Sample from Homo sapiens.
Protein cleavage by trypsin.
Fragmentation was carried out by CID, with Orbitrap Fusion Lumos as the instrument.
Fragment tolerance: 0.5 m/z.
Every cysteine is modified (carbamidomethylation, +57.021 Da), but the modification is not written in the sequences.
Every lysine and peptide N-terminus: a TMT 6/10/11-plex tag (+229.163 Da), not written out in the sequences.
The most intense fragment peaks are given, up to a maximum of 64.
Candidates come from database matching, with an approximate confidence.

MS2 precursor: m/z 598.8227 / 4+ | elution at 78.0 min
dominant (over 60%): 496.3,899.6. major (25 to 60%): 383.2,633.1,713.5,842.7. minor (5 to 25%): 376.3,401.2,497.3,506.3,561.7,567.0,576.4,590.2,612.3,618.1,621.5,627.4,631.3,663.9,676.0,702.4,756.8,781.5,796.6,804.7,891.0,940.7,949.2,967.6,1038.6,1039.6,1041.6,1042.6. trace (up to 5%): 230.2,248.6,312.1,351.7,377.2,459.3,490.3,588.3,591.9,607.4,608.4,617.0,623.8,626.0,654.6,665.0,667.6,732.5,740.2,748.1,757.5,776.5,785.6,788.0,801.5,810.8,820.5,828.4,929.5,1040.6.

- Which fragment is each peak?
  y2 312.1
y3 383.2
y4 496.3
y11++ 607.4
y12++ 676.0
y13++ 732.5
y14++ 796.6
b2 459.3
b4 631.3
b5 702.4
b6 801.5
b7 929.5
b9++ 590.2
b10++ 663.9
b11++ 713.5
b13++ 785.6
b14++ 842.7
b15++ 899.6
b16++ 949.2
y4 iso1 497.3

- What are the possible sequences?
  NDTAAVQLHFVSGNNVLAHR [secure, 99%]